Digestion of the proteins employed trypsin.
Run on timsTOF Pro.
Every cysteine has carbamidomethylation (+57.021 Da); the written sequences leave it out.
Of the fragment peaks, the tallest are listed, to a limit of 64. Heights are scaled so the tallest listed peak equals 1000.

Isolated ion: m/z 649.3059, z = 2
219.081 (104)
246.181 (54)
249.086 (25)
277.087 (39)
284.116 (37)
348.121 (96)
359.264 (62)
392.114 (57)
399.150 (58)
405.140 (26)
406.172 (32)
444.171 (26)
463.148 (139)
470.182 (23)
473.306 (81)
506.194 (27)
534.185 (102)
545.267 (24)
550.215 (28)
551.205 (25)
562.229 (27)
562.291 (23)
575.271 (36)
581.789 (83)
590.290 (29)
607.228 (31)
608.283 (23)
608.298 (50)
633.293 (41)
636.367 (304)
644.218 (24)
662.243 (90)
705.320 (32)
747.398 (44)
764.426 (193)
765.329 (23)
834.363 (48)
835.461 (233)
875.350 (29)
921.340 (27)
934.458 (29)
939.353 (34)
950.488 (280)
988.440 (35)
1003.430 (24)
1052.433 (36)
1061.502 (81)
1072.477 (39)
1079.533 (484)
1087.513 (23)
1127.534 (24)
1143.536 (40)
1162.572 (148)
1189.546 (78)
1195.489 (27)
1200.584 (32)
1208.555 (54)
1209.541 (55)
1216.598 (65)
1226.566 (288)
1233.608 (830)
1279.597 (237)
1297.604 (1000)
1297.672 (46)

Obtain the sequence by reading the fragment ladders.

Precursor at m/z 649.3059 and 2+, hence neutral mass 1296.597 Da.

y ladder, read from the C-terminal end, beginning with water plus a proton (19.018):
y2 246.181: +227.163 = a mass that would fit K + V
y3 359.264: +113.083 = L/I
y4 473.306: +114.042 = N
y5 636.367: +163.061 = Y
y6 764.426: +128.059 = Q
y7 835.461: +71.035 = A
y8 950.488: +115.027 = D
y9 1079.533: +129.045 = E
y10 1226.566: +147.033 = M(+15.99)
Difference between MH+ and the last y ion: 71.04 = A

Reading the b ions from the N-terminus, with a proton (1.007) as the start:
b2 219.081: +218.074 = a mass that would fit A + M(+15.99), or M + S
b3 348.121: +129.040 = E
b4 463.148: +115.027 = D
b5 534.185: +71.037 = A
b6 662.243: +128.058 = Q
b8 939.353: +277.110 = a mass that would fit N + Y
b9 1052.433: +113.080 = L/I
Whole peptide (MH+, less water) minus the last b ion: 227.16 = a mass that would fit K + V

Putting the steps together: AM[Oxidation]EDAQYNL<gap 227.163>. This is not a full sequence. L = Leu or Ile.

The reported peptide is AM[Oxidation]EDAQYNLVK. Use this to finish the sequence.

Gap 227.163 -> VK (227.163)
Calculated mass 1296.602 Da; observed 1296.597 Da.

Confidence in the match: 0.99
Fragment annotation:
219.08 b2
246.18 y2
277.09 int. M[Oxidation]E
348.12 b3
359.26 y3
392.11 int. M[Oxidation]ED
399.15 b4-CH4SO
406.17 int. QYN
444.17 int. EDAQ
463.15 b4
473.31 y4
534.19 b5
636.37 y5
662.24 b6
747.40 y6-NH3
764.43 y6
835.46 y7
875.35 b8-CH4SO
921.34 b8-H2O
939.35 b8
950.49 y8
988.44 b9-CH4SO
1052.43 b9
1079.53 y9
1162.57 y10-CH4SO
1208.56 y10-H2O
1209.54 y10-NH3
1226.57 y10
1297.60 precursor